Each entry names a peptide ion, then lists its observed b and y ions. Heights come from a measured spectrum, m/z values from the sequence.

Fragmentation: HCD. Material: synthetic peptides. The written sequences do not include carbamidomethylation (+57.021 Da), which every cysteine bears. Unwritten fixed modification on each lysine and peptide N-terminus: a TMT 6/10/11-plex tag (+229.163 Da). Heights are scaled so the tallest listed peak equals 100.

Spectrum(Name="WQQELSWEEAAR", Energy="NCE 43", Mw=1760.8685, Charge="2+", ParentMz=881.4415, peaks=[(175.1190, 100, "y1"), (246.1561, 13, "y2"), (317.1932, 56, "y3"), (416.2495, 67, "b1"), (446.2358, 41, "y4"), (481.2405, 5, "y8(2+)"), (544.3081, 46, "b2"), (575.2784, 12, "y5"), (672.3667, 39, "b3"), (761.3577, 15, "y6"), (801.4092, 62, "b4"), (848.3897, 19, "y7"), (914.4933, 31, "b5"), (961.4738, 21, "y8"), (1001.5254, 31, "b6"), (1090.5164, 6, "y9"), (1187.6046, 5, "b7"), (1218.5750, 6, "y10"), (1346.6335, 9, "y11")])

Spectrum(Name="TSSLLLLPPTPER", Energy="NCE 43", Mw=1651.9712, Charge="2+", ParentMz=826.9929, peaks=[(175.1190, 45, "y1"), (304.1616, 2, "y2"), (331.2179, 24, "b1"), (348.6874, 1, "y6(2+)"), (401.2143, 20, "y3"), (418.2499, 18, "b2"), (505.2820, 54, "b3"), (599.3148, 9, "y5"), (618.3660, 81, "b4"), (696.3675, 60, "y6"), (731.4501, 100, "b5"), (809.4516, 12, "y7"), (844.5341, 50, "b6"), (922.5356, 9, "y8"), (957.6182, 11, "b7"), (1035.6198, 8, "y9"), (1148.7037, 4, "y10"), (1235.7358, 4, "y11"), (1322.7678, 5, "y12"), (1478.8668, 2, "b12")])

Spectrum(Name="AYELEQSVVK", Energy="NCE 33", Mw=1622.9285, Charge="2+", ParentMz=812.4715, peaks=[(301.2073, 49, "b1"), (376.2757, 100, "y1"), (464.2707, 29, "b2"), (475.3441, 56, "y2"), (574.4125, 22, "y3"), (593.3132, 78, "b3"), (661.4446, 44, "y4"), (706.3973, 44, "b4"), (789.5032, 33, "y5"), (835.4399, 55, "b5"), (918.5458, 26, "y6"), (963.4985, 36, "b6"), (1031.6299, 33, "y7"), (1050.5305, 35, "b7"), (1149.5989, 27, "b8"), (1160.6724, 21, "y8"), (1248.6674, 36, "b9"), (1323.7357, 25, "y9")])

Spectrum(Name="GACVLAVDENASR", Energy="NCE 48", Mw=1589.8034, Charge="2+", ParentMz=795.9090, peaks=[(175.1190, 53, "y1"), (262.1510, 10, "y2"), (287.1917, 44, "b1"), (333.1881, 10, "y3"), (358.2288, 40, "b2"), (431.2067, 6, "y8(2+)"), (447.2310, 24, "y4"), (518.2595, 100, "b3"), (576.2736, 39, "y5"), (617.3278, 74, "b4"), (691.3005, 5, "y6"), (730.4119, 36, "b5"), (790.3690, 2, "y7"), (801.4490, 23, "b6"), (861.4061, 4, "y8"), (974.4902, 1, "y9"), (1015.5444, 4, "b8"), (1073.5586, 1, "y10")])

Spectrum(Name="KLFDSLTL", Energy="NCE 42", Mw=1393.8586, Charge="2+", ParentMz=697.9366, peaks=[(132.1019, 4, "y1"), (233.1496, 11, "y2"), (481.8074, 100, "b4(2+)"), (525.3234, 39, "b5(2+)"), (581.8654, 7, "b6(2+)"), (587.4281, 9, "b1"), (632.3893, 2, "b7(2+)"), (700.5121, 4, "b2"), (847.5806, 2, "b3"), (962.6075, 10, "b4"), (1049.6395, 5, "b5")])